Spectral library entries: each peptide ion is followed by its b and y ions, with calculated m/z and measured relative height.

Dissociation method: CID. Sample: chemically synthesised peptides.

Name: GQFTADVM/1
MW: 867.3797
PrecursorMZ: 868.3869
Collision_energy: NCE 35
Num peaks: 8
434.203 10 b4
435.191 20 y4
505.241 40 b5
536.238 30 y5
620.267 90 b6
683.307 100 y6
719.336 999 b7
811.365 40 y7

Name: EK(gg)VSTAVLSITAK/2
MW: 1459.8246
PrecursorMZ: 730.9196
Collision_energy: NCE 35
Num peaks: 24
218.150 20 y2
319.198 170 y3
372.188 190 b2
432.282 120 y4
452.279 10 y9 2+
471.256 250 b3
471.766 50 b8 2+
519.314 420 y5
545.329 40 y11 2+
558.288 40 b4
632.398 639 y6
657.867 10 b12 2+
659.336 50 b5
666.398 250 y12 2+
802.503 310 y8
829.441 60 b7
903.551 250 y9
942.525 70 b8
990.583 999 y10
1029.557 20 b9
1089.651 689 y11
1142.642 40 b10
1243.689 10 b11
1314.726 20 b12

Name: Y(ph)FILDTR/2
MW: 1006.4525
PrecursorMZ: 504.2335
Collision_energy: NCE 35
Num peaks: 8
175.119 90 y1
276.167 739 y2
382.719 20 y6 2+
391.194 999 y3
617.273 619 b4
732.300 140 b5
764.430 60 y6
833.348 70 b6

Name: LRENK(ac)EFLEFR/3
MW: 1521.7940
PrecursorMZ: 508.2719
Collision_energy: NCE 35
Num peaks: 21
175.119 20 y1
270.192 40 b2
282.661 90 y4 2+
322.187 260 y2
342.195 390 b5 2+
356.195 280 y5 2+
406.717 999 b6 2+
420.716 30 y6 2+
451.230 709 y3
480.251 869 b7 2+
513.278 40 b4
536.793 559 b8 2+
564.314 779 y4
601.314 150 b9 2+
627.312 10 y9 2+
674.848 30 b10 2+
683.383 90 b5
711.382 799 y5
812.426 230 b6
840.425 170 y6
959.495 90 b7

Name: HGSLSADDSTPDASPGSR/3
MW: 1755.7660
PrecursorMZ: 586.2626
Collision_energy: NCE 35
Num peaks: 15
393.691 909 y8 2+
416.225 90 y4
435.683 20 b9 2+
444.215 50 y9 2+
486.207 170 b10 2+
503.257 60 y5
553.273 20 b6
574.294 999 y6
627.765 90 b13 2+
671.281 120 b14 2+
689.321 20 y7
783.327 30 b8
786.374 509 y8
870.359 30 b9
971.406 310 b10

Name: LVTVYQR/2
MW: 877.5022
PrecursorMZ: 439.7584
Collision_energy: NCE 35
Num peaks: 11
175.119 10 y1
213.160 270 b2
303.178 20 y2
314.207 50 b3
333.682 60 y5 2+
413.276 40 b4
466.241 180 y3
565.309 80 y4
666.357 999 y5
704.398 20 b6
765.425 10 y6

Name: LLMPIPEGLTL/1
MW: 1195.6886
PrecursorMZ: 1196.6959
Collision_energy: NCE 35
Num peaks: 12
455.269 20 b4
568.353 50 b5
629.350 969 y6
665.405 10 b6
742.435 40 y7
794.448 70 b7
839.487 689 y8
851.470 90 b8
964.554 270 b9
970.528 350 y9
1065.601 999 b10
1083.612 110 y10

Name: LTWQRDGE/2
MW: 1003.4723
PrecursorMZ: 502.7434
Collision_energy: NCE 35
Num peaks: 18
148.060 20 y1
205.082 110 y2
215.139 210 b2
302.638 20 y5 2+
320.109 40 y3
395.678 999 y6 2+
400.706 170 b6 2+
401.218 50 b3
429.217 130 b7 2+
446.201 190 y7 2+
476.210 300 y4
529.277 70 b4
604.269 290 y5
685.378 90 b5
790.348 929 y6
800.405 100 b6
857.426 150 b7
891.396 100 y7

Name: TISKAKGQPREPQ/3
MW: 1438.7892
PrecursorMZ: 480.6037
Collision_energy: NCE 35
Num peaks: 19
147.076 20 y1
215.139 70 b2
215.637 20 b4 2+
244.129 40 y2
313.666 40 y5 2+
406.206 20 y7 2+
407.743 30 b8 2+
430.266 20 b4
456.269 40 b9 2+
470.254 50 y8 2+
505.773 90 y9 2+
534.320 20 b10 2+
569.820 90 y10 2+
598.841 100 b11 2+
613.336 999 y11 2+
626.326 110 y5
647.367 70 b12 2+
669.878 30 y12 2+
811.406 30 y7

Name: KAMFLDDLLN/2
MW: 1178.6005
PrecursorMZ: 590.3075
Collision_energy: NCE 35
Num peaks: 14
246.145 60 y2
331.180 40 b3
359.229 10 y3
467.739 40 b8 2+
474.256 40 y4
478.248 80 b4
524.281 160 b9 2+
702.367 60 y6
706.359 70 b6
821.386 30 b7
849.435 70 y7
934.470 280 b8
980.476 30 y8
1047.554 999 b9

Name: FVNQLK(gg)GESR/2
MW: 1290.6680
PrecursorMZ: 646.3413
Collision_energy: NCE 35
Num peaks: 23
247.144 50 b2
262.151 330 y2
361.187 160 b3
391.194 50 y3
402.222 20 y6 2+
448.215 739 y4
451.248 20 b7 2+
466.251 110 y7 2+
489.246 220 b4
515.769 999 b8 2+
523.273 839 y8 2+
559.285 100 b9 2+
572.807 160 y9 2+
602.330 300 b5
690.353 490 y5
803.437 350 y6
844.468 300 b6
901.489 40 b7
931.496 180 y7
1030.532 470 b8
1045.538 250 y8
1117.564 90 b9
1144.607 120 y9

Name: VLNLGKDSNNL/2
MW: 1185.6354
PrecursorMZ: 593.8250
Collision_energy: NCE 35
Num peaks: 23
213.160 170 b2
246.145 50 y2
327.203 430 b3
360.188 30 y3
414.235 20 b8 2+
430.727 10 y8 2+
440.287 340 b4
447.220 20 y4
471.256 30 b9 2+
487.749 310 y9 2+
497.308 80 b5
528.278 490 b10 2+
544.291 100 y10 2+
562.247 70 y5
625.403 60 b6
690.342 110 y6
740.430 60 b7
747.363 999 y7
827.462 70 b8
860.447 260 y8
941.505 160 b9
974.490 519 y9
1055.548 30 b10

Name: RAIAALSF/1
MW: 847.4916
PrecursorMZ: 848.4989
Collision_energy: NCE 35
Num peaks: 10
253.118 30 y2
341.230 130 b3
366.202 30 y3
412.267 290 b4
483.304 340 b5
508.277 20 y5
596.388 569 b6
621.361 50 y6
683.420 999 b7
692.398 50 y7